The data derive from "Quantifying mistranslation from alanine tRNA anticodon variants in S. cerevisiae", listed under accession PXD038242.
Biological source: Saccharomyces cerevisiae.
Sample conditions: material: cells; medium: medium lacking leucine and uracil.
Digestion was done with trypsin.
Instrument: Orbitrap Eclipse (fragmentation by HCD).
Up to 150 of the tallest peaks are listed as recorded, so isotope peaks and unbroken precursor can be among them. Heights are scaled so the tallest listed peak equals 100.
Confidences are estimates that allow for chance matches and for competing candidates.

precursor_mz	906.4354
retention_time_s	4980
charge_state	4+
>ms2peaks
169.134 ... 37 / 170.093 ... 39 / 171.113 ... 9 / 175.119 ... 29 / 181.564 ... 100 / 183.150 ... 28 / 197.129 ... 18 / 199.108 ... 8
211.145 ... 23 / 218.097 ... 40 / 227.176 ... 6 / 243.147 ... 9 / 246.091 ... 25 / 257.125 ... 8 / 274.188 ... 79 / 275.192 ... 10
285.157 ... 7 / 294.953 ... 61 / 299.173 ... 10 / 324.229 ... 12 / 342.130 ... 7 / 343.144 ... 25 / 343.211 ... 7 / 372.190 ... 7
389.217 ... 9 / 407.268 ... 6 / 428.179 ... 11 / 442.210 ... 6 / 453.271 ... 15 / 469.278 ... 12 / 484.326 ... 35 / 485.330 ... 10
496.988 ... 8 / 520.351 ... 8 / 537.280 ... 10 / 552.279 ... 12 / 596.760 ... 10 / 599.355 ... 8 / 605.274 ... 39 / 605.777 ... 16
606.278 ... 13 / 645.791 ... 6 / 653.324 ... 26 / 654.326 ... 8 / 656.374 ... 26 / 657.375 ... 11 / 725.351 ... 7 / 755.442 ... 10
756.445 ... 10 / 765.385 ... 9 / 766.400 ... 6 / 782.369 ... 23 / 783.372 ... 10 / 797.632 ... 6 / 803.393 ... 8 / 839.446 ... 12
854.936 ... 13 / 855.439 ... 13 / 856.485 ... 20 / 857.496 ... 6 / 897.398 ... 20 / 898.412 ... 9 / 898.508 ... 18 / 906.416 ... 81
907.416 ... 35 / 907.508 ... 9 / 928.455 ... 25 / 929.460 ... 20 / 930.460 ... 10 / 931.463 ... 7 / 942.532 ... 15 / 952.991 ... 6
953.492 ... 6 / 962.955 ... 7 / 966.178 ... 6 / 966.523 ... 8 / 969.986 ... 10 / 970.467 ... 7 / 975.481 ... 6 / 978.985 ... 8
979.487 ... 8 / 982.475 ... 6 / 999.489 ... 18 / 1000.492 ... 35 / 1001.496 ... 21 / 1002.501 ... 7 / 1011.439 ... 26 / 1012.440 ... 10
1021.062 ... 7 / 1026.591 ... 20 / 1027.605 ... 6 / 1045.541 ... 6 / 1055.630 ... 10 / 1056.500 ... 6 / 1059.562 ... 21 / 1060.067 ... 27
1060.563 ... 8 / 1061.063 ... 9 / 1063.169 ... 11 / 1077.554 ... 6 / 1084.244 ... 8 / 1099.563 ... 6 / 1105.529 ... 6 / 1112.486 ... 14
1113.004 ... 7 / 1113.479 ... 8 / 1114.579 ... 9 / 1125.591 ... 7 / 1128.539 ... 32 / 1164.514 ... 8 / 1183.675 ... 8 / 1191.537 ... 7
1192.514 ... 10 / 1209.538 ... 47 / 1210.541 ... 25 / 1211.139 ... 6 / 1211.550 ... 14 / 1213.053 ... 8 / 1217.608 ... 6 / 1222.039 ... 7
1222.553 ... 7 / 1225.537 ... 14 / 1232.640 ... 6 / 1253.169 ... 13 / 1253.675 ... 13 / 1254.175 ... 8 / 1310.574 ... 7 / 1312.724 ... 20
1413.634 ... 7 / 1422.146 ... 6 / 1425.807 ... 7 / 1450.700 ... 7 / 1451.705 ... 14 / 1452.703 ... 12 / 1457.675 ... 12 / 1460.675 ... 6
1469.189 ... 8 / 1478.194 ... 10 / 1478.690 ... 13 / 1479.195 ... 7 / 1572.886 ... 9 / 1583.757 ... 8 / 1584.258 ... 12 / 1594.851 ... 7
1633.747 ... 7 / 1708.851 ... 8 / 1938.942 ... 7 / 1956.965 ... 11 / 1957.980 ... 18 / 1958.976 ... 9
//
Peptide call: NMPVPILETK(+42.01)DTW(+15.99)DRPVDFTPTNDETYDVR (tentative, 55%) / NMPVP(+15.99)ILETK(+42.01)DTWDRPVDFTPTNDETYDVR (speculative, 25%) / NM(+15.99)PVPILETK(+42.01)DTWDRPVDFTPTNDETYDVR (speculative, 15%)
Positional isomers that this scan does not fully resolve.
Protein: Acetyl-CoA carboxylase (ACC1, Q00955)
Residues: 1815-1844
Ions assigned (first sequence):
y1: 175.119
y2: 274.188
y3: 389.217
y4: 552.279
y5: 653.324
y6: 782.369
y7: 897.398
y8: 1011.439
y9: 1112.486
y10: 1209.538
y10²⁺: 605.274
y16²⁺: 962.955
b2: 246.091
b3: 343.144
b4: 442.210
y3-NH3: 372.190
y10-H2O: 1191.537
y10-NH3: 1192.514
y10-NH3²⁺: 596.760
y18-NH3²⁺: 1113.004
a2: 218.097
PIL internal: 324.229
PVPI internal: 407.268
PTND internal: 428.179
PILE internal: 453.271
PVPIL internal: 520.351
y2 13C: 275.192
y10²⁺ 13C: 605.777
y10²⁺ 13C2: 606.278
y5 13C: 654.326
y6 13C: 783.372
y8 13C: 1012.440
y10 13C: 1210.541
y10 13C2: 1211.550